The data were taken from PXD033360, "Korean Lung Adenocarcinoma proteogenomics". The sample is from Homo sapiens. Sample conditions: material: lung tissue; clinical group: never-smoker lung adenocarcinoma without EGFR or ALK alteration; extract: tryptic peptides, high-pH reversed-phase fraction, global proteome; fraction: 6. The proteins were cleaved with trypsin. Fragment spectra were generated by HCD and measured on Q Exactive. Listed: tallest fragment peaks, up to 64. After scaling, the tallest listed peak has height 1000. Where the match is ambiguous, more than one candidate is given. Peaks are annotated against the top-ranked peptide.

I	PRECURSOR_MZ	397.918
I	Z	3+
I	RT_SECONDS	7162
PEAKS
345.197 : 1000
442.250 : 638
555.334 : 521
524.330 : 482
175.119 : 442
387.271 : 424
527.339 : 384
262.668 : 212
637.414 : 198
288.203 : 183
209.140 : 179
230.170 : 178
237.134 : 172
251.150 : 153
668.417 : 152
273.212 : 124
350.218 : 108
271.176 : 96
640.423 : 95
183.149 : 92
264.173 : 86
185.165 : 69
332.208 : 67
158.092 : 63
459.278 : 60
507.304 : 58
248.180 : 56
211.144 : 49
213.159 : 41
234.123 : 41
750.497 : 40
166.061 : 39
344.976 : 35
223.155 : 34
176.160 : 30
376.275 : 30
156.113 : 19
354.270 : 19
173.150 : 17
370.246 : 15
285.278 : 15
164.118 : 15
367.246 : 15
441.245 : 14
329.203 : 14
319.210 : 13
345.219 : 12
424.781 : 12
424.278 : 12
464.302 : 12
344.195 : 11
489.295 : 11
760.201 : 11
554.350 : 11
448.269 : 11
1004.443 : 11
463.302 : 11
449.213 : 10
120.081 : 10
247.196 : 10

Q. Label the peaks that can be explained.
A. 175.119: y1 +R, 288.203: y2 +L, 387.271: y3 +V, 524.330: y4 +H, 262.668: y4^2, 637.414: y5 +L, 319.210: y5^2, 750.497: y6 +I, 424.278: y7^2 +P, 345.197: b1 +[+229.1629]-D, 442.250: b2 +P, 555.334: b3 +I, 668.417: b4 +L, 158.092: y1-NH3, 271.176: y2-NH3, 370.246: y3-NH3, 507.304: y4-NH3, 527.339: a3, 640.423: a4, 183.149: internal-PI-CO, 185.165: internal-VL-CO, 209.140: internal-HV-CO, 211.144: internal-PI, 213.159: internal-VL, 223.155: internal-LH-CO, 237.134: internal-HV, 251.150: internal-LH, 350.218: internal-LHV, 463.302: internal-ILHV, 230.170: tag ion, 424.781: y7^2 isotope

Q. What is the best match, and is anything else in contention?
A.
1. [+229.1629]-DPILHVLR, probability 99%